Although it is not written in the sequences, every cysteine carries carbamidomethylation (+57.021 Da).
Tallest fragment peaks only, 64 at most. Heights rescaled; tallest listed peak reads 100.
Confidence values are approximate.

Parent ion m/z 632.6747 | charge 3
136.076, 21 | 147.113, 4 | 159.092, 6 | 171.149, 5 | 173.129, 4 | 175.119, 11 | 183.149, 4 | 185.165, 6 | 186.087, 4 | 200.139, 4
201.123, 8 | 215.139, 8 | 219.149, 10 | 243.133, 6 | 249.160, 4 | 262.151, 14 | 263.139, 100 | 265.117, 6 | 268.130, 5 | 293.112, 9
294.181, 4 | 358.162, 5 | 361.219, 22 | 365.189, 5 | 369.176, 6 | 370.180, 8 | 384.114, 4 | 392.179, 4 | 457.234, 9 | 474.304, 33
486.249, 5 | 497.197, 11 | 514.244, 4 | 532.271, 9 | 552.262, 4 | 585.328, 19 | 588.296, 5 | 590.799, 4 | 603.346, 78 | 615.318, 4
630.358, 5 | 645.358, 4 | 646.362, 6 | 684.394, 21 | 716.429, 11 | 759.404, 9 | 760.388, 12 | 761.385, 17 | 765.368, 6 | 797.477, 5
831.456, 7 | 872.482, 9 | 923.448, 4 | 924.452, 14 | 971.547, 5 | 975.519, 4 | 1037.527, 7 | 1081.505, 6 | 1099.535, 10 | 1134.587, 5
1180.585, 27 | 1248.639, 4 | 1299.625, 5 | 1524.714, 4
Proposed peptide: VKDEIVLD[Dehydrated]GNDIELVSR [medium]
Precursor neutral mass: 1895.002 Da
Interpreted peaks: 175.119 (y1), 262.151 (y2), 268.130 (internal LD[Dehydrated]G), 358.162 (internal DEI), 361.219 (y3), 384.114 (internal D[Dehydrated]GND), 474.304 (y4), 585.328 (b5), 590.799 (b11 2+), 603.346 (y5), 684.394 (b6), 716.429 (y6), 759.404 (b14-H2O 2+), 797.477 (b7), 831.456 (y7), 1099.535 (y10), 1180.585 (b11)

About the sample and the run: organism=Arabidopsis thaliana. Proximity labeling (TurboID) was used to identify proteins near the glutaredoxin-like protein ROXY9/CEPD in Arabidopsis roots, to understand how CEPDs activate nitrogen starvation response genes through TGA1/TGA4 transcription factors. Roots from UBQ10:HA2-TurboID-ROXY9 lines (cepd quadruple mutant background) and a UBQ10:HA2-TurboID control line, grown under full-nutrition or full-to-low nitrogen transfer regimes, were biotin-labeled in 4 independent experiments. The sample: strain: Col-0; material: root; treatment: biotin 150 µM, 1 h; extract: streptavidin pull-down of biotinylated proteins. Digestion protease: trypsin. MS/MS acquired on Q Exactive HF. Where isotope peaks gave a fragment's charge, it was converted to its singly charged m/z.